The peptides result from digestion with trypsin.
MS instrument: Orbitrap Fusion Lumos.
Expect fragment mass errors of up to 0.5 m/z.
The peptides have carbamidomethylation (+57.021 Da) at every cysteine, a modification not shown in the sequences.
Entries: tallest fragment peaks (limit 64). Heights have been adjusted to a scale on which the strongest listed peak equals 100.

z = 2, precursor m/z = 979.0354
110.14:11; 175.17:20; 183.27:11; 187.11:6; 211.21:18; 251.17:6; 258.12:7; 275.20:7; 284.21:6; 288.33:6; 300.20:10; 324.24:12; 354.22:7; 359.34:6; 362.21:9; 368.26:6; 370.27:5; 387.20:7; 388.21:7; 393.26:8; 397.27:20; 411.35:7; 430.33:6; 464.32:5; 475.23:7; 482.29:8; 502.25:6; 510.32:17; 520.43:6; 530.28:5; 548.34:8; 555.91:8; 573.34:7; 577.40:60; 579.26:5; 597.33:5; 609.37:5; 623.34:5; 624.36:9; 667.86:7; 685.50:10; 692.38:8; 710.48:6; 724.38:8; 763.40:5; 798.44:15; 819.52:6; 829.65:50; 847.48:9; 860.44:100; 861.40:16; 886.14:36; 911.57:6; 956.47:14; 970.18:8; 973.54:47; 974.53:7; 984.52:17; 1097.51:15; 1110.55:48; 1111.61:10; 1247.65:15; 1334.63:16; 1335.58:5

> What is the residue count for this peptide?
Number of residues: 18.

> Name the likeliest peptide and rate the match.
ADLPLLSHHLPADFAALR
P(correct): 99%

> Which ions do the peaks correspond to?
860.44 y8, 577.40 y5, 829.65 y15^2+, 1110.55 y10, 973.54 y9, 886.14 y16^2+, 175.17 y1, 397.27 b4, 984.52 b9, 510.32 b5, 1334.63 y12, 861.40 y8 iso1, 1097.51 b10, 1247.65 y11, 956.47 y9-17 or a9, 110.14 H immonium, 1111.61 y10 iso1, 300.20 b3, 624.36 y11^2+ or b12-18^2+, 847.48 b8, 692.38 y6 or b7-18, 482.29 a5, 970.18 parent-18^2+, 724.38 y13^2+, 555.91 y10^2+, 667.86 y12^2+, 974.53 y9 iso1, 288.33 y2, 819.52 a8, 359.34 y3, 187.11 b2, 710.48 b7, 430.33 y4, 1335.58 y12 iso1, 763.40 y7, 623.34 b6

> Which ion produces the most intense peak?
The peak at m/z 860.44 is the ion y8, which here means the last 8 residues (PADFAALR), charge 1+.

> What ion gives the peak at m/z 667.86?
m/z 667.86 is identified as y12^2+, representing the last 12 residues (SHHLPADFAALR), charge 2+.

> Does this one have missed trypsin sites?
None.

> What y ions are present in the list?
y1, y2, y3, y4, y5, y7, y8, y9, y10, y11, y12, y13, y15 and y16.